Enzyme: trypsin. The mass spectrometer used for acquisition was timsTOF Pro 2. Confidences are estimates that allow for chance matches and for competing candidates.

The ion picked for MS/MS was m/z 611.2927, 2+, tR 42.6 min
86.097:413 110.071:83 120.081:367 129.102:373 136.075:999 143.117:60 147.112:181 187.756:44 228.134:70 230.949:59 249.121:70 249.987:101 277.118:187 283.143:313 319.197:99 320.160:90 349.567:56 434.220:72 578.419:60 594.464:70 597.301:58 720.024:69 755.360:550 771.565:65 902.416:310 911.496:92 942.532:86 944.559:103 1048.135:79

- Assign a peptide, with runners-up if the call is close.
  - GVYFGTYDTAK (very high)

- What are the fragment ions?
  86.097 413 unassigned
110.071 83 unassigned
120.081 367 imm(F)
129.102 373 a2
136.075 999 imm(Y)
143.117 60 unassigned
147.112 181 y1
187.756 44 unassigned
228.134 70 unassigned
230.949 59 unassigned
249.121 70 unassigned
249.987 101 unassigned
277.118 187 unassigned
283.143 313 unassigned
319.197 99 y3
320.160 90 b3
349.567 56 unassigned
434.220 72 y4
578.419 60 unassigned
594.464 70 unassigned
597.301 58 unassigned
720.024 69 unassigned
755.360 550 y7
771.565 65 unassigned
902.416 310 y8
911.496 92 unassigned
942.532 86 unassigned
944.559 103 unassigned
1048.135 79 unassigned

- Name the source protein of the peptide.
  ADP,ATP carrier protein (GSPATT00032993001, A0BX73), residues 403 to 413; it is shared, with other genes numbering 2.

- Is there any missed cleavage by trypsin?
  No.

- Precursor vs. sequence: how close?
  The m/z should be 611.2930 in theory, so the error is -0.4 ppm.